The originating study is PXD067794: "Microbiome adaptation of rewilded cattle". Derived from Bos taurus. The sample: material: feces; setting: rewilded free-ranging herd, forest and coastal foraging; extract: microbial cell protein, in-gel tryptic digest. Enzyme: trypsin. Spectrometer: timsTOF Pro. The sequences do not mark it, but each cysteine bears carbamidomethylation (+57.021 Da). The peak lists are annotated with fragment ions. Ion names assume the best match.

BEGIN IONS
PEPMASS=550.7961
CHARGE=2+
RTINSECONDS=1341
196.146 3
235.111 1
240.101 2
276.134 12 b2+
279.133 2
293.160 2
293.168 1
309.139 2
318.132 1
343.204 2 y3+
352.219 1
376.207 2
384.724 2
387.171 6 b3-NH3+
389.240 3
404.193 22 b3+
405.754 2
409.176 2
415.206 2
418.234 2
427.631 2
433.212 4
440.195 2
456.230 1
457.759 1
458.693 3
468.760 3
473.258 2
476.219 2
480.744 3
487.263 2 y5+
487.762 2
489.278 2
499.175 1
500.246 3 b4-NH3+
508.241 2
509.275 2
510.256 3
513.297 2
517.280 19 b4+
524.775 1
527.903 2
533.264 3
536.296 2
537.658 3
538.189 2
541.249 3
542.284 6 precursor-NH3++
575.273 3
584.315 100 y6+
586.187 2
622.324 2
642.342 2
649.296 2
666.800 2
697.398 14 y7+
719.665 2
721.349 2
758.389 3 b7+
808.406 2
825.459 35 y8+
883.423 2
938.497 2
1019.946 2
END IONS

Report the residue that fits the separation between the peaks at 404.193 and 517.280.
It works out to 113.087, which fits leucine or isoleucine (L/I) (residue mass 113.084).

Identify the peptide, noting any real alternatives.
1. FQQIPGSAPR [99%]

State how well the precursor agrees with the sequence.
A theoretical m/z of 550.7960 puts the error at +0.2 ppm.

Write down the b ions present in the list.
b2, b3, b4 and b7.